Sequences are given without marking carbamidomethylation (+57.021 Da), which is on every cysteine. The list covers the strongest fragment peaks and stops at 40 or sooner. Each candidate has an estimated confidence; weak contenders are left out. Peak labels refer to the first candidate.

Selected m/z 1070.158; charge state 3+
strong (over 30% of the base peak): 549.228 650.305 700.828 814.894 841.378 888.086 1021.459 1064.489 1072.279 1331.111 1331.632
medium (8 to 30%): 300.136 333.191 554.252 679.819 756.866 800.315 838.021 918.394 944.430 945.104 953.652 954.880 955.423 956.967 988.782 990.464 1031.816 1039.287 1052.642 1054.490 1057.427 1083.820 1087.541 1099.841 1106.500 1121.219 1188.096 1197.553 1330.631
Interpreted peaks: 333.191 [y2 +WK]; 650.305 [y11²⁺]; 700.828 [y12²⁺ +T]; 1330.631 [y24²⁺]; 944.430 [y26³⁺ +GN]; 549.228 [b5]; 918.394 [b9]; 800.315 [b8-NH3]; 1064.489 [p-NH3³⁺]
Peptide call: FTEGNPGNTVSAYDQVQTPWGSTHEATWK (prob. 0.60)
Precursor neutral mass: 3207.452 Da

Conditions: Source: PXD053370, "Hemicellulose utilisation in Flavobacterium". The sample material stems from Flavobacterium sp. F52. The sample: strain: DSM2064 (UW101); material: whole cells; medium: minimal A medium with xyloglucan. Digestion: trypsin. The instrument in this experiment was Orbitrap Fusion.